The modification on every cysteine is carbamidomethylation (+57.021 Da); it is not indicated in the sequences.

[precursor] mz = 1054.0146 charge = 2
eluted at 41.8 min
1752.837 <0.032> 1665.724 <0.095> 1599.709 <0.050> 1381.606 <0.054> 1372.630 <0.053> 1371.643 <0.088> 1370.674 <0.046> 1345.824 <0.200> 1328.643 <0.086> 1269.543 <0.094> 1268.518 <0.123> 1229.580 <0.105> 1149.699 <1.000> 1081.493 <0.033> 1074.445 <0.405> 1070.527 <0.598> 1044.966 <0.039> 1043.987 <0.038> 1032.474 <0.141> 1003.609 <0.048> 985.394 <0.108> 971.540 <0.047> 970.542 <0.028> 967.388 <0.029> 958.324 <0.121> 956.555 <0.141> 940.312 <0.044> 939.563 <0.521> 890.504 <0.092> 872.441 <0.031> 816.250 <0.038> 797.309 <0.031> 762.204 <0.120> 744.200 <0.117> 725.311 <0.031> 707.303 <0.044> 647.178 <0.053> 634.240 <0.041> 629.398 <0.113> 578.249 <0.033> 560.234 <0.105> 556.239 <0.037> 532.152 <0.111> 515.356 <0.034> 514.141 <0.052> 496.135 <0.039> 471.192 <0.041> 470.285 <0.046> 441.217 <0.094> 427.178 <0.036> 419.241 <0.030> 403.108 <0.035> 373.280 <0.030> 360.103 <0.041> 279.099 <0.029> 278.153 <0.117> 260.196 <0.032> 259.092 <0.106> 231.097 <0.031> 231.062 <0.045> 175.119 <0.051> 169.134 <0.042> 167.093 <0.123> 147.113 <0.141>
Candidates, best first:
- DDEGDDDPVPLPNVNAAILK (0.99)
Elemental formula: C90H143N23O35
Calculated monoisotopic mass: 2106.0117 Da
Intensity explained: 43%
Bond coverage: 12 of 19
Protein match: S-phase kinase-associated protein 1 (SKP1, P63208)
Organism: Homo sapiens
Measured neutral mass: 2106.015 Da
Peak assignments: y11 at 1149.70, y9 at 939.56, y13 at 1345.82, y1 at 147.11, b9 at 958.32, b7 at 762.20, b7-H2O at 744.20, y6 at 629.40, b5 at 532.15, b6 at 647.18, b5-H2O at 514.14, b2 at 231.06, b9-H2O at 940.31, b3 at 360.10, int(GDDD) at 403.11, y5 at 515.36, y2 at 260.20, y3 at 373.28

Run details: Sample organism: Homo sapiens. Sample conditions: run type: fraction series; strain: Hep3B; material: cells; health: hepatocellular carcinoma; method: Q Exactive, data-dependent LC-MS/MS; fraction: fraction 2. Fragmentation | HCD.